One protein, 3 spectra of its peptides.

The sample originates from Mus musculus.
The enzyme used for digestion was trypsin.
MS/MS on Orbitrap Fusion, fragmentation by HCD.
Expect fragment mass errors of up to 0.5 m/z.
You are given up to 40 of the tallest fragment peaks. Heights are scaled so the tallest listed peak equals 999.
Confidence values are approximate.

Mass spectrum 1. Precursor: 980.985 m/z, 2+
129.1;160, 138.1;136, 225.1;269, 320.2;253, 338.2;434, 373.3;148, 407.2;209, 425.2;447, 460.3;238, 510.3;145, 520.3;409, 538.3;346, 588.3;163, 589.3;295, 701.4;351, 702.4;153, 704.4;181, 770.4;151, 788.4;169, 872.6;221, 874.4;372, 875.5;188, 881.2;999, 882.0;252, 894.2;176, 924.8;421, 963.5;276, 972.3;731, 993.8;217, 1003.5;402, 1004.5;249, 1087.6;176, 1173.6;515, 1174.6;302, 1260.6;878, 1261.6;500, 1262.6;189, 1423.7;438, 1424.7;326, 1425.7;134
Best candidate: ISHSLYSGIEGLDESPTR - 0.99
Peak identities: 320.2 -> b3-18, 338.2 -> b3, 373.3 -> y3, 407.2 -> b4-18, 425.2 -> b4, 460.3 -> y4, 510.3 -> a5, 520.3 -> b5-18, 538.3 -> b5, 589.3 -> y5, 701.4 -> b6, 702.4 -> b6 isotope, 704.4 -> y6, 770.4 -> b7-18, 788.4 -> b7, 874.4 -> y8, 875.5 -> y8 isotope, 881.2 -> y16^2, 894.2 -> b17^2, 924.8 -> y17^2, 972.3 -> precursor-18^2, 1003.5 -> y9, 1004.5 -> y9 isotope, 1087.6 -> b10, 1173.6 -> y11, 1174.6 -> y11 isotope, 1260.6 -> y12, 1261.6 -> y12 isotope, 1423.7 -> y13, 1424.7 -> y13 isotope

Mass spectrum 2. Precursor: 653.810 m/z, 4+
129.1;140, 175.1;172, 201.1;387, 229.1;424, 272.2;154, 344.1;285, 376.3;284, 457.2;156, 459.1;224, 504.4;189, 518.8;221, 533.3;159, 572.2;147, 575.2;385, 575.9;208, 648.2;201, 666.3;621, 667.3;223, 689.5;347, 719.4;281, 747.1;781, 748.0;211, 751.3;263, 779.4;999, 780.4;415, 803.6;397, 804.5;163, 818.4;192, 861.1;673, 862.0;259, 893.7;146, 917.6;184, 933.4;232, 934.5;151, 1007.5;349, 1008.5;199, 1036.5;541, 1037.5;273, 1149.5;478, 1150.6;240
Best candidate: LEHGDGGILDLDDILCDVADDKDR - 0.99
Peak identities: 175.1 -> y1, 272.2 -> y2-18, 504.4 -> b10^2, 518.8 -> y9^2, 533.3 -> y4, 575.2 -> y10^2, 648.2 -> y5, 666.3 -> b7, 667.3 -> b7 isotope, 689.5 -> y12^2, 719.4 -> y6, 747.1 -> y13^2, 751.3 -> a8, 779.4 -> b8, 780.4 -> b8 isotope, 803.6 -> y14^2, 818.4 -> y7, 861.1 -> y15^2, 917.6 -> y16^2, 933.4 -> y8, 934.5 -> y8 isotope, 1007.5 -> b10, 1008.5 -> b10 isotope, 1036.5 -> y9, 1037.5 -> y9 isotope, 1149.5 -> y10, 1150.6 -> y10 isotope

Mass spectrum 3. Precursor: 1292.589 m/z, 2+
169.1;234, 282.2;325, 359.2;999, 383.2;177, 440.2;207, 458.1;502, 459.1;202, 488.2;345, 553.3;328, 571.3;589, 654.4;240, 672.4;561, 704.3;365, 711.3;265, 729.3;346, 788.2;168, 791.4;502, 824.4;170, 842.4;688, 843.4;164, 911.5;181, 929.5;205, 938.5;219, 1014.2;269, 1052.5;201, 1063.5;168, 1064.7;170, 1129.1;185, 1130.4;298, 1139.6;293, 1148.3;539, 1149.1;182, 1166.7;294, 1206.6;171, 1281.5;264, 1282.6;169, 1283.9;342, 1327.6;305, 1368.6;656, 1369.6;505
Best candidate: SSDPALTGLSTSVSDNNFSSEEPSR - 0.99
Peak identities: 359.2 -> y3, 440.2 -> b5-18, 458.1 -> b5, 459.1 -> b5 isotope, 488.2 -> y4, 553.3 -> b6-18, 571.3 -> b6, 654.4 -> b7-18, 672.4 -> b7, 704.3 -> y6, 711.3 -> b8-18, 729.3 -> b8, 791.4 -> y7, 824.4 -> b9-18, 842.4 -> b9, 843.4 -> b9 isotope, 911.5 -> b10-18, 929.5 -> b10, 938.5 -> y8, 1052.5 -> y9, 1148.3 -> y22^2, 1166.7 -> y10, 1281.5 -> y11, 1282.6 -> y11 isotope, 1283.9 -> precursor-18^2, 1368.6 -> y12, 1369.6 -> y12 isotope

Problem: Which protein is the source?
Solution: Partitioning defective 3 homolog (Pard3, Q99NH2).

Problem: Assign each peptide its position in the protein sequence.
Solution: LEHGDGGILDLDDILCDVADDKDR (51-74), SSDPALTGLSTSVSDNNFSSEEPSR (143-167), ISHSLYSGIEGLDESPTR (714-731).

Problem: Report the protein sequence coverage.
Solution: 67 of 1333 residues covered (5%).